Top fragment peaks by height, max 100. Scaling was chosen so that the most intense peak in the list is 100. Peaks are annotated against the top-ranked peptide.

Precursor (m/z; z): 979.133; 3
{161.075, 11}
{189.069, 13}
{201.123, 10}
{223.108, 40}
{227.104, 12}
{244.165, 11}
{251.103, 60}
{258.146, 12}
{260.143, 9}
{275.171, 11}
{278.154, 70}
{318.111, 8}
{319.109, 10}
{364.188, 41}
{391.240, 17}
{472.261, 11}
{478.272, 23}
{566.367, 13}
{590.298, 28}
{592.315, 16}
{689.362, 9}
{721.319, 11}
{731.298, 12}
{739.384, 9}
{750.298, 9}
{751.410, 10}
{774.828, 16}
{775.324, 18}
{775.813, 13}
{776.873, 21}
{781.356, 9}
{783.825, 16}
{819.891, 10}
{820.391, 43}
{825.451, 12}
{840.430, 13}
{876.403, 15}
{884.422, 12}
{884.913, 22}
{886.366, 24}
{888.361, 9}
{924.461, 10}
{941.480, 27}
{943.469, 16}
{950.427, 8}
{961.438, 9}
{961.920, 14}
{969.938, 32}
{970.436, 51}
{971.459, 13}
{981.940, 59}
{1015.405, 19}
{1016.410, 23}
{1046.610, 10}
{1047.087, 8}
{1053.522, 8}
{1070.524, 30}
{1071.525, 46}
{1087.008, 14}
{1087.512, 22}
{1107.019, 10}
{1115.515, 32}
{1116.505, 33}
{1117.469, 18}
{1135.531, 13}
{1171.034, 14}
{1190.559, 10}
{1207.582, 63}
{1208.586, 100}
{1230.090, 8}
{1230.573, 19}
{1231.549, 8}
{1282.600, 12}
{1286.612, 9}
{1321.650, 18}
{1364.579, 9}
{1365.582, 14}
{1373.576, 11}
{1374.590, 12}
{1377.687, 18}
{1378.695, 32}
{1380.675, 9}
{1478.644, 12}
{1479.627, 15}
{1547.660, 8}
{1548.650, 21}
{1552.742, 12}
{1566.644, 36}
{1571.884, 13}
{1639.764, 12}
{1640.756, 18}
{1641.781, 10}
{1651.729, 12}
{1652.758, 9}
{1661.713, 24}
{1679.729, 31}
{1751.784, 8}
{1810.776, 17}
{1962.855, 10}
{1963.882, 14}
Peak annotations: 223.11 = a2+; 251.10 = b2+; 258.15 = y2-NH3+; 275.17 = y2+; 364.19 = b3+; 590.30 = y4+; 689.36 = y5+; 820.39 = y6+; 876.40 = y13++; 981.94 = y15++; 1087.01 = y17++; 1087.51 = y17++ isotope; 1107.02 = y18-NH3++; 1115.52 = y18++; 1135.53 = y8+; 1171.03 = y19-NH3++; 1230.09 = y20++; 1282.60 = y9+; 1286.61 = y21++; 1751.78 = y13+; 1962.86 = y15+
Peptide: SYILTQGPLPNTC[+71.0371]GHFWEMVWEQK
Conf.: more likely than not
Also possible: n/a
Measured neutral mass: 2934.377 Da

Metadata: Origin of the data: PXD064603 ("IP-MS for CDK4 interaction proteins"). Sample origin: Homo sapiens. The proteins underwent trypsin digestion. Data were collected with HCD fragmentation on Orbitrap Fusion Lumos.